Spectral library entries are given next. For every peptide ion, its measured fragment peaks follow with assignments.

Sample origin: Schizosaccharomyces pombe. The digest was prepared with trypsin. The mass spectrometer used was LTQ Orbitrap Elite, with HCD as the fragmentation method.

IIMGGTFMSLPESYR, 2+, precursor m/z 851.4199
mz[149.40]=3
mz[163.96]=3
mz[164.07]=3
mz[175.12]=5 "y1"
mz[189.07]=3 "int(MG)"
mz[199.18]=89 "a2"
mz[227.18]=87 "b2"
mz[245.13]=3 "int(IM)"
mz[246.09]=4 "int(MGG)"
mz[302.15]=3 "int(IMG)"
mz[313.20]=3
mz[319.14]=3
mz[329.13]=7
mz[331.18]=3
mz[338.18]=3 "y2"
mz[341.22]=3
mz[347.14]=7 "int(MGGT)"
mz[358.22]=6 "b3"
mz[359.17]=6 "int(IMGG)"
mz[415.24]=5 "b4"
mz[418.21]=3
mz[425.22]=7 "y3"
mz[442.22]=5
mz[460.22]=4
mz[466.21]=3
mz[472.26]=5 "b5"
mz[476.19]=5
mz[494.21]=7
mz[545.31]=3 "a6"
mz[554.26]=3 "y4"
mz[555.30]=7 "b6-H2O"
mz[573.30]=7 "b6"
mz[607.31]=5
mz[625.25]=5
mz[651.31]=100 "y5"
mz[658.31]=4
mz[676.32]=2
mz[692.38]=4
mz[702.37]=7 "b7-H2O"
mz[720.39]=8
mz[729.33]=14 "y13-H2O^2+"
mz[738.34]=34 "y13^2+"
mz[764.39]=25 "y6"
mz[785.88]=4 "y14-H2O^2+"
mz[794.88]=5 "y14^2+"
mz[807.35]=5
mz[825.36]=5
mz[833.41]=7 "b8-H2O"
mz[842.42]=9 "prec-H2O^2+"
mz[842.92]=12 "prec-H2O^2+ isotope"
mz[920.44]=6 "b9-H2O"
mz[938.45]=5 "b9"
mz[982.47]=61 "y8"
mz[1033.52]=5 "b10-H2O"
mz[1034.54]=3
mz[1051.52]=5
mz[1129.53]=44 "y9"
mz[1230.58]=17 "y10"
mz[1287.60]=24 "y11"
mz[1326.62]=6 "y12-H2O"
mz[1344.62]=69 "y12"
mz[1457.64]=9 "y13-H2O"
mz[1475.67]=82 "y13"
mz[1588.71]=3
Probability: 0.99

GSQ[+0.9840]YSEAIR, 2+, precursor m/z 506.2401
mz[127.05]=14 "b2-H2O"
mz[129.10]=1
mz[130.05]=4
mz[136.08]=10 "imm. Y"
mz[145.06]=17 "b2"
mz[149.04]=2
mz[167.05]=1
mz[175.12]=14 "y1"
mz[189.09]=3 "int(SQ[+0.9840]-CO)"
mz[199.07]=5 "int(SQ[+0.9840]-H2O)"
mz[217.08]=6 "int(SQ[+0.9840])"
mz[223.15]=1
mz[228.10]=5
mz[247.11]=7
mz[251.15]=2
mz[256.09]=39 "b3-H2O"
mz[265.12]=5 "int(Q[+0.9840]Y-CO)"
mz[274.10]=18 "b3"
mz[275.10]=2
mz[279.15]=2 "y5-H2O^2+"
mz[288.16]=5 "y5^2+"
mz[288.20]=8 "y2"
mz[293.11]=3 "int(Q[+0.9840]Y)"
mz[301.06]=1
mz[334.14]=1
mz[359.24]=20 "y3"
mz[362.14]=5
mz[369.69]=5 "y6^2+"
mz[391.16]=3
mz[392.14]=2
mz[400.98]=1
mz[401.98]=5
mz[407.20]=3
mz[409.17]=6 "a4"
mz[416.20]=6
mz[418.04]=2
mz[419.15]=2 "b4-H2O"
mz[420.00]=4
mz[424.72]=1
mz[425.21]=2 "y7-H2O^2+"
mz[434.21]=2 "y7^2+"
mz[437.17]=3 "b4"
mz[468.72]=3 "y8-H2O^2+"
mz[470.27]=1 "y4-H2O"
mz[473.16]=2
mz[477.73]=1 "y8^2+"
mz[483.77]=1
mz[484.21]=1
mz[488.23]=8
mz[488.28]=22 "y4"
mz[488.72]=1
mz[490.06]=3
mz[491.18]=3
mz[497.23]=28 "prec-H2O^2+"
mz[524.19]=2
mz[557.30]=3 "y5-H2O"
mz[562.21]=2
mz[575.31]=96 "y5"
mz[654.36]=2
mz[720.37]=3 "y6-H2O"
mz[738.38]=100 "y6"
mz[756.38]=1
mz[849.41]=9 "y7-H2O"
mz[867.42]=31 "y7"
Probability: 0.99